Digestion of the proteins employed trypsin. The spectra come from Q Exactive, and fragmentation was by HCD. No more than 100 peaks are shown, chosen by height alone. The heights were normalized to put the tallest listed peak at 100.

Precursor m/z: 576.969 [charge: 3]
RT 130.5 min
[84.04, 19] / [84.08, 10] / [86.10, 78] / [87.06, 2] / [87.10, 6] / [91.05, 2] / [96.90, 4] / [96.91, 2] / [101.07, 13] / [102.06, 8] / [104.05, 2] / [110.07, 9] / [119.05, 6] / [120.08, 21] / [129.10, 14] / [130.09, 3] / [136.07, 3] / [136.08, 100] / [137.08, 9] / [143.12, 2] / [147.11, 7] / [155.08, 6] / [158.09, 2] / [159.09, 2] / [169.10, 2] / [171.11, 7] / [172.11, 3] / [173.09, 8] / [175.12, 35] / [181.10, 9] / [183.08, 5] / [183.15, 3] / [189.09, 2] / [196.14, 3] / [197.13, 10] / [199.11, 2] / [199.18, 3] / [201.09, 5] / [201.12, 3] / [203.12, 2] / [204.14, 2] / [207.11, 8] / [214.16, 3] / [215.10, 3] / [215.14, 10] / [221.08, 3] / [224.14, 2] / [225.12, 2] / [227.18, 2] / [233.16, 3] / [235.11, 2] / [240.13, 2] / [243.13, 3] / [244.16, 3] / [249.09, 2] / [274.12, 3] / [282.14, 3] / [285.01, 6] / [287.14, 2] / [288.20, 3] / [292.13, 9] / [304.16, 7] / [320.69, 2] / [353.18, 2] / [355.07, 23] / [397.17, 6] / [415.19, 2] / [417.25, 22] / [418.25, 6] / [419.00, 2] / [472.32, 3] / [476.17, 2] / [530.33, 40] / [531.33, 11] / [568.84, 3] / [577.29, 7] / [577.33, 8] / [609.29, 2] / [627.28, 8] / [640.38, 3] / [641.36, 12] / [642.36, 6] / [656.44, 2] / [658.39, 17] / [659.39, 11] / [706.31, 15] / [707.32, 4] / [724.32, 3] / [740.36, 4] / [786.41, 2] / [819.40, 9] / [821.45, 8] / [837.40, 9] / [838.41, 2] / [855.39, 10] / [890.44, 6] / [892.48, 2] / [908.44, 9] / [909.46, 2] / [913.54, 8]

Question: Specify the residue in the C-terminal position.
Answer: Arginine, symbol R.

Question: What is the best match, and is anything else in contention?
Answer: EIQHTDLAYQLLER (confidence 99%)

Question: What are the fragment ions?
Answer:
  84.04 immonium E-H2O
  86.10 immonium L/I
  87.10 immonium L/I iso1
  101.07 immonium Q
  102.06 a1
  110.07 immonium H
  136.08 immonium Y
  137.08 immonium Y iso1
  158.09 y1-NH3
  175.12 y1
  199.18 internal LL-CO
  207.11 internal AY-CO
  215.14 a2
  225.12 b2-H2O
  227.18 internal LL
  235.11 internal AY
  243.13 b2
  287.14 y2-NH3
  292.13 internal YQ
  304.16 y2
  320.69 y5-H2O²⁺
  353.18 b3-H2O
  417.25 y3
  418.25 y3 iso1
  530.33 y4
  531.33 y4 iso1
  609.29 b5
  640.38 y5-H2O
  641.36 y5-NH3
  642.36 y5-NH3 iso1
  658.39 y5
  659.39 y5 iso1
  706.31 b6-H2O
  707.32 b6-H2O iso1
  724.32 b6
  819.40 b7-H2O
  821.45 y6
  837.40 b7
  838.41 b7 iso1
  890.44 b8-H2O
  892.48 y7
  908.44 b8
  909.46 b8 iso1

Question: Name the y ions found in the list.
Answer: y1, y2, y3, y4, y5, y6 and y7.